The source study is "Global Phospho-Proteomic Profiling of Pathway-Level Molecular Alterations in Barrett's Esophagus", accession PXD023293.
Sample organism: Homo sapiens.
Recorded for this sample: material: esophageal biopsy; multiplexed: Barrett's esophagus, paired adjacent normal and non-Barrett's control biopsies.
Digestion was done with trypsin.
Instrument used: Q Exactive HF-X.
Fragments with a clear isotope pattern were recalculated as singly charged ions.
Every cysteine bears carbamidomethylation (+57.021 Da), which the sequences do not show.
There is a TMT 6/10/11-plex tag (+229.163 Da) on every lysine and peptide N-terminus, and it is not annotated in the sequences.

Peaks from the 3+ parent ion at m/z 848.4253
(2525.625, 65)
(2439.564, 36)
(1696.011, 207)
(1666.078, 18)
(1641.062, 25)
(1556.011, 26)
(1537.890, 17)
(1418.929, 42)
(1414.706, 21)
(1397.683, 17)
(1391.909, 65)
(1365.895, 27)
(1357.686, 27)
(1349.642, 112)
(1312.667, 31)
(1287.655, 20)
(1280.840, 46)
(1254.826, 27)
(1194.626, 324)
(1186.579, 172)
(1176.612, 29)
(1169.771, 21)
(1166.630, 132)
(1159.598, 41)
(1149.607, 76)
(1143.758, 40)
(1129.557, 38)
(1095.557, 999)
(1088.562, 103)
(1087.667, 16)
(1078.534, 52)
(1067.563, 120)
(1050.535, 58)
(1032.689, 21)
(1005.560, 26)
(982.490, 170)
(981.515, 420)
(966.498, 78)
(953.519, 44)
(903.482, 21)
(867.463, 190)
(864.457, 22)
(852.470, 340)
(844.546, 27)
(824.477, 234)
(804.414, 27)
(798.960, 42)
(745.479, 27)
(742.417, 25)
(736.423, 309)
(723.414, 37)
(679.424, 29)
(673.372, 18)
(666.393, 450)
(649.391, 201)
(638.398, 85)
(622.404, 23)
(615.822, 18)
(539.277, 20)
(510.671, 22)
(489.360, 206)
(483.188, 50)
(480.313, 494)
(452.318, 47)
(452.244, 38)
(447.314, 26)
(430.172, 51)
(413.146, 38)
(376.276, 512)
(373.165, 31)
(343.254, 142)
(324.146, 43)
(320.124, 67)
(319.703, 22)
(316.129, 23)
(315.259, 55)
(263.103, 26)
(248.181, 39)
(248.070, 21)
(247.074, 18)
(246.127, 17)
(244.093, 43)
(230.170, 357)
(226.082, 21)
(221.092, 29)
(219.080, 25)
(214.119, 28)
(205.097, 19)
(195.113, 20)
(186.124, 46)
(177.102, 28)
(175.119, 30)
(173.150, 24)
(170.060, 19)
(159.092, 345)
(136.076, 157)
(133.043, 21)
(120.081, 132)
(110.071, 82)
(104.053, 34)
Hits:
1. IHWWENVYGFDMSCIK [confident]
PTMs: only the fixed ones | Calculated monoisotopic mass: 2542.2543 Da | Bond coverage: 15 of 15 | Protein's organism: Homo sapiens | Observed mass: 2542.254 Da | Order not fixed by the main ion series: none
Annotation:
b6 1095.557
y1 376.276
b2 480.313
b3 666.393
b5 981.515
cleaved tag 230.170
Imm-W 159.092
b4 852.470
b7 1194.626
y4 736.423
a4 824.477
y2 489.360
y3 649.391
y5 867.463
y8 1186.579
y6 982.490
Imm-Y 136.076
b1 343.254
Imm-F 120.081
a7 1166.630
a6 1067.563
y9 1349.642
a3 638.398
Imm-H 110.071
GFD internal 320.124
a1 315.259
b6-NH3 1078.534
WEN internal 430.172
YGFD internal 483.188
a2 452.318
NV-CO internal 186.124
a5 953.519
EN internal 244.093
HW internal 324.146
y7 1129.557
Imm-M 104.053
WW internal 373.165
YG internal 221.092
b7-H2O 1176.612
GF-CO internal 177.102
NV internal 214.119
b8 1357.686
FD internal 263.103
MS internal 219.080
WE internal 316.129
Imm-C(cam) 133.043
SC internal 248.070
EN-H2O internal 226.082
b9 1414.706
b6-H2O++ 539.277
GF internal 205.097
DM internal 247.074
b9-NH3 1397.683